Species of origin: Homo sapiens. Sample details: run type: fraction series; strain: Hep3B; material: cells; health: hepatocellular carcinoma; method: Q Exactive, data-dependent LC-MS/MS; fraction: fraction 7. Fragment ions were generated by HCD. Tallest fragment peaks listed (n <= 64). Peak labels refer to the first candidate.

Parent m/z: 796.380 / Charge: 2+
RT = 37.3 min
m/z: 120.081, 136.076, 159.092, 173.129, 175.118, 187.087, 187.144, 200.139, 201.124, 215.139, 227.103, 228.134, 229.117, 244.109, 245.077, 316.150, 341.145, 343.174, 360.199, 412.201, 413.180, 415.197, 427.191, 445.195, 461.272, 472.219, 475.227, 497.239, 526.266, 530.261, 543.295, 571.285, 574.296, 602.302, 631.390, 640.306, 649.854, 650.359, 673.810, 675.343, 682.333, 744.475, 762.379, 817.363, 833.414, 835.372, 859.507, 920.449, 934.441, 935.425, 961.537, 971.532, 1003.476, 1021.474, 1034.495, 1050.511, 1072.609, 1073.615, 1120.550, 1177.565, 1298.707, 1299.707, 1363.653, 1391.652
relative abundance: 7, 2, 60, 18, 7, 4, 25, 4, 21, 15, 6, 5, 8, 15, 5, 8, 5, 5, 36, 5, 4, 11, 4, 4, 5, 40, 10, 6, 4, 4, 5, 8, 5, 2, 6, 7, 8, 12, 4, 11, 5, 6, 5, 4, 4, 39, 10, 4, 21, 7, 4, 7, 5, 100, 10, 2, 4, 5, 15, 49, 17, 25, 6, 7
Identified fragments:
* 175.12 = y1 +R
* 360.20 = y3 +GQ
* 475.23 = y4 +D
* 574.30 = y5 +V
* 675.34 = y6 +T
* 835.37 = y7 +C[Carbamidomethyl]
* 934.44 = y8 +V
* 1021.47 = y9 +S
* 1120.55 = y10 +V
* 1177.57 = y11 +G
* 1363.65 = y12 +W
* 682.33 = y12++
* 229.12 = b2 +DL
* 415.20 = b3 +W
* 472.22 = b4 +G
* 571.29 = b5 +V
* 343.17 = y3-NH3
* 817.36 = y7-H2O
* 1003.48 = y9-H2O
* 673.81 = y12-NH3++
* 640.31 = b6-H2O
* 201.12 = a2
* 543.30 = a5
* 244.11 = internal WG
* 316.15 = internal TVD
* 159.09 = imm(W)
Peptide call: DLWGVSVC[Carbamidomethyl]TVDGQR 99%
PTMs: carbamidomethylation on C8; Matched intensity: 64%; Backbone bonds with an ion: 11 of 13; Protein: Glutaminase kidney isoform, mitochondrial (GLS, O94925); Position in protein: 259-272; Measured neutral mass: 1590.745 Da; Order taken from the database: D1-L2, G12-Q13